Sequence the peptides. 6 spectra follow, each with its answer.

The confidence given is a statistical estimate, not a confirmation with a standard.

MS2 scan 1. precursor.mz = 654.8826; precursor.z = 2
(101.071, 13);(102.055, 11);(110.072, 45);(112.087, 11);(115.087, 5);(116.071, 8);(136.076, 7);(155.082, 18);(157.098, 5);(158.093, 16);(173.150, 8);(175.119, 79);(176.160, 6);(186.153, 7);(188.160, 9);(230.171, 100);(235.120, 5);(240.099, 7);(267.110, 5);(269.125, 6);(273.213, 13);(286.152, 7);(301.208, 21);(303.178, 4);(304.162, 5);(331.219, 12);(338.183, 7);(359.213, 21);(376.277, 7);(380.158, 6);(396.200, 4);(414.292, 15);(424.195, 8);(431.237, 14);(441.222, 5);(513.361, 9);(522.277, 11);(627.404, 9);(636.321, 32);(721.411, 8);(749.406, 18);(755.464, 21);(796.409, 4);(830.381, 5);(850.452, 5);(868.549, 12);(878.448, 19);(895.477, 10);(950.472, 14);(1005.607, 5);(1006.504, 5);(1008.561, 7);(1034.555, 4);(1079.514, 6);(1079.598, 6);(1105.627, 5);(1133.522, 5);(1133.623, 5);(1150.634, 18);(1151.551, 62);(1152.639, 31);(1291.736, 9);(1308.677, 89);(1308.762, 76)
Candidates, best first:
  (tmt)-ALVNQLHER [confident]
Modifications: a TMT 6/10/11-plex tag on the N-terminus; Elemental formula: C54[13C]4H98N17[15N]O16; Precursor mass error: -0.5 ppm; Cleavages seen: 8 of 8; From protein: Methylcrotonoyl-CoA carboxylase beta chain, mitochondrial (MCCC2, Q9HCC0)
Fragment matches:
immonium Q	101.07
immonium E	102.06
immonium H	110.07
immonium R-NH3	112.09
y1-NH3	158.09
y1	175.12
intact tag	230.17
a1	273.21
y2-H2O	286.15
b1	301.21
y2	304.16
b2	414.29
y3-NH3	424.20
y3	441.22
b3	513.36
b4	627.40
b5	755.46
y6	796.41
b6	868.55
y7-NH3	878.45
y7	895.48
b7	1005.61
y8	1008.56
precursor	1308.76

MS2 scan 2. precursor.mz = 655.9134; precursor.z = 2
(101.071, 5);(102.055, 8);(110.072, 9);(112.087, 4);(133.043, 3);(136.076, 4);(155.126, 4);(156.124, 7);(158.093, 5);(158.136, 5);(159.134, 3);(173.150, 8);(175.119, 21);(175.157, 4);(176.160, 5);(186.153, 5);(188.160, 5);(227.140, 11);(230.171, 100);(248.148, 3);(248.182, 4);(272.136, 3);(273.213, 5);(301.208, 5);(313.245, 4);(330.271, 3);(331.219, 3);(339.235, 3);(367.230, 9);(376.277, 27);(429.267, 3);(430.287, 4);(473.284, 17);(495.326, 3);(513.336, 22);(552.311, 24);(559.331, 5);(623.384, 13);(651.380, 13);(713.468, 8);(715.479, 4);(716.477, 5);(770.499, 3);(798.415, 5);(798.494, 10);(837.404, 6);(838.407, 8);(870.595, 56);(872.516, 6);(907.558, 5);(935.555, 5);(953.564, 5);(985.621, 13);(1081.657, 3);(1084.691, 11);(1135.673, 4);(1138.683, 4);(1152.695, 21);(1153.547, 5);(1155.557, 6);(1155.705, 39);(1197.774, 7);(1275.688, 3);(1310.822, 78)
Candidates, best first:
  (ac)-ALVDK(tmt)HK(tmt) [confident]
Modifications: acetylation on the N-terminus, a TMT 6/10/11-plex tag on K5 and a TMT 6/10/11-plex tag on K7; Elemental formula: C54[13C]8H105N13[15N]2O15; Precursor mass error: -0.1 ppm; Cleavages seen: 6 of 6; From protein: C-terminal-binding protein 2 (CTBP2, P56545)
Fragment matches:
immonium H	110.07
b2	227.14
intact tag	230.17
y1	376.28
y2-H2O	495.33
y2	513.34
a5	770.50
b5	798.49
y3	870.60
a6	907.56
b6	935.56
y4	985.62
y5	1084.69
y6	1197.77
precursor	1310.82

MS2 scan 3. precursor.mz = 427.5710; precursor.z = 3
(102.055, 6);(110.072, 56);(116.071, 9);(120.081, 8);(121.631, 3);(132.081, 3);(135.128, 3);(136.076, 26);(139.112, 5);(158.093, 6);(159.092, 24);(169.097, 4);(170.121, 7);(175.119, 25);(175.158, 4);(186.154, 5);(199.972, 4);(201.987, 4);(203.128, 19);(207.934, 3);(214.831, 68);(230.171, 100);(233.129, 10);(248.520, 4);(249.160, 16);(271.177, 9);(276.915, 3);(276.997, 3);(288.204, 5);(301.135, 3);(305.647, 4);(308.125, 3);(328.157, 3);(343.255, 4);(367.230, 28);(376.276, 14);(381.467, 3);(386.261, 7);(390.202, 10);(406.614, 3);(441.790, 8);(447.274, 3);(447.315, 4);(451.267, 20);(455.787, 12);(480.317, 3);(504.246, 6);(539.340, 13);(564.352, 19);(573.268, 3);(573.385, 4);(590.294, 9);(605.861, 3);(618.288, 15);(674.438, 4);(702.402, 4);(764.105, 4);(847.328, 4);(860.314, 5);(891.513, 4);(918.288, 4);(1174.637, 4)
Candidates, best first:
  (tmt)-C(cam)NNVLYIR [confident]
Modifications: a TMT 6/10/11-plex tag on the N-terminus and carbamidomethylation on C1; Elemental formula: C53[13C]4H94N15[15N]O15S; Precursor mass error: +0.1 ppm; Cleavages seen: 7 of 7; From protein: Small nuclear ribonucleoprotein F (SNRPF, P62306)
Fragment matches:
immonium Y	136.08
y1-NH3	158.09
y1	175.12
intact tag	230.17
y2-NH3	271.18
y2	288.20
b1	390.20
y3	451.27
b2	504.25
y4	564.35
a3	590.29
b3	618.29
y7	891.51

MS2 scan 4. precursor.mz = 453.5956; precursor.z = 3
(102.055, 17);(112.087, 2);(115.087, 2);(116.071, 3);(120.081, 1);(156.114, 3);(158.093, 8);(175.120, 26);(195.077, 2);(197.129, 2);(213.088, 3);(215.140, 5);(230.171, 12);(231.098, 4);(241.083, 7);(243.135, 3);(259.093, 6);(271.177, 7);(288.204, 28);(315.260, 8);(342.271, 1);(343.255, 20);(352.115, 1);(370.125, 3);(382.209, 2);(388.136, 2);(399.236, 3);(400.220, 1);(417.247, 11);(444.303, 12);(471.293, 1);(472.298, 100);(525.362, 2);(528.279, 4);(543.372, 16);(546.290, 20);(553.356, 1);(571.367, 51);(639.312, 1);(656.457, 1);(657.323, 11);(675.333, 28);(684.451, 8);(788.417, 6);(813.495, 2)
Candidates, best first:
  (tmt)-IEVLEEELR [confident]
Modifications: a TMT 6/10/11-plex tag on the N-terminus; Elemental formula: C57[13C]4H104N13[15N]O20; Precursor mass error: -0.5 ppm; Cleavages seen: 8 of 8; From protein: Desmoplakin (DSP, P15924)
Fragment matches:
immonium E	102.06
immonium R-NH3	112.09
y1-NH3	158.09
y1	175.12
int. LE-CO	215.14
intact tag	230.17
int. EE-CO	231.10
int. EE-H2O	241.08
int. LE	243.14
int. EE	259.09
y2-NH3	271.18
y2	288.20
a1	315.26
b1	343.26
int. EEE-H2O	370.13
int. EEE	388.14
y3-H2O	399.24
y3-NH3	400.22
y3	417.25
a2	444.30
b2	472.30
y4-H2O	528.28
a3	543.37
y4	546.29
b3-H2O	553.36
b3	571.37
a4	656.46
y5-H2O	657.32
y5	675.33
b4	684.45
y6	788.42
b5	813.50

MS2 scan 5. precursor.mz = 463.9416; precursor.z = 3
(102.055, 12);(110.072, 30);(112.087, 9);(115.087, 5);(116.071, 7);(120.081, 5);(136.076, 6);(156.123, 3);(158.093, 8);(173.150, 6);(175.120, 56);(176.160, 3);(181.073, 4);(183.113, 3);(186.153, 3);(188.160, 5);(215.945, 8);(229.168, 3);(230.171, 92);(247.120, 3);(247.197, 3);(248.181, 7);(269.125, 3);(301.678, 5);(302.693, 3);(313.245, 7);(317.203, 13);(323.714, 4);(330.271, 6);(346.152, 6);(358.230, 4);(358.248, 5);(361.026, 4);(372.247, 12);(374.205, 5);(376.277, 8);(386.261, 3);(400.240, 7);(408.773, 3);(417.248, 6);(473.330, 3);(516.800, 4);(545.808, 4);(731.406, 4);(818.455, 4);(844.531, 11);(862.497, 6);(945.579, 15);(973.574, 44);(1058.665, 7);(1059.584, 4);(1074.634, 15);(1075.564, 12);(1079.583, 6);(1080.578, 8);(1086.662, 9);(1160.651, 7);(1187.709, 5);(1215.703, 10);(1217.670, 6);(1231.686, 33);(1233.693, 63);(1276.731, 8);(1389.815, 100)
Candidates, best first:
  (tmt)-QK(tmt)EELER [confident]
Modifications: a TMT 6/10/11-plex tag on the N-terminus and a TMT 6/10/11-plex tag on K2; Elemental formula: C54[13C]8H106N14[15N]2O19; Precursor mass error: +0.0 ppm; Cleavages seen: 6 of 6
Fragment matches:
immonium E	102.06
immonium R-NH3	112.09
y1-NH3	158.09
y1	175.12
intact tag	230.17
b1	358.23
b2++	358.25
y3	417.25
y6++	516.80
b3	844.53
a4	945.58
b4	973.57
a5	1058.67
b5	1086.66
a6	1187.71
b6	1215.70
precursor	1389.82

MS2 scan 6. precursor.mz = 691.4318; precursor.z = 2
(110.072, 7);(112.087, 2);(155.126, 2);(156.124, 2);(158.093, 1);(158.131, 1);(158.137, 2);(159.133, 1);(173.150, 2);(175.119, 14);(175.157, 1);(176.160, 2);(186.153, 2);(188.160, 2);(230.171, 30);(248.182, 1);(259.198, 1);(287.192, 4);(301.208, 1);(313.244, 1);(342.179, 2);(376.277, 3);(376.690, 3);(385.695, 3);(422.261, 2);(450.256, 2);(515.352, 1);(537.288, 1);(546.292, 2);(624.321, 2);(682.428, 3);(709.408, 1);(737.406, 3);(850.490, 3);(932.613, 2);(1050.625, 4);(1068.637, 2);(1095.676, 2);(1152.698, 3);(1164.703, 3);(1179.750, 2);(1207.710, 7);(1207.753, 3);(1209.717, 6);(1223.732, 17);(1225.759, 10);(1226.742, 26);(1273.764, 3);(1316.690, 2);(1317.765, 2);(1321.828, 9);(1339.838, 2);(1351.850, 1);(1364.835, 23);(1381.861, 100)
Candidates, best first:
  (tmt)-GYSSLLK(tmt)R [fairly confident]
Modifications: a TMT 6/10/11-plex tag on the N-terminus and a TMT 6/10/11-plex tag on K7; Elemental formula: C57[13C]8H110N14[15N]2O16; Precursor mass error: -0.3 ppm; Cleavages seen: 7 of 7; From protein: Probable ATP-dependent RNA helicase DDX5 (DDX5, P17844)
Fragment matches:
immonium R-NH3	112.09
y1-NH3	158.09
y1	175.12
intact tag	230.17
a1	259.20
b1	287.19
a2	422.26
b2	450.26
y2-NH3	515.35
b3	537.29
b4	624.32
precursor-H2O++	682.43
a5	709.41
b5	737.41
b6	850.49
y6	932.61
y7	1095.68
a7	1179.75
b7	1207.75
precursor	1381.86

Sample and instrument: organism=Homo sapiens. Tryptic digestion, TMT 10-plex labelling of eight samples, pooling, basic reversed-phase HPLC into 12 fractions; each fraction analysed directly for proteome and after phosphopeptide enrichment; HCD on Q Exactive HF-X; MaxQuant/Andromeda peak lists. Digestion was done with trypsin. Acquired on Q Exactive HF-X. The peak lists were processed by MaxQuant, which moves fragments of known charge to their 1+ m/z.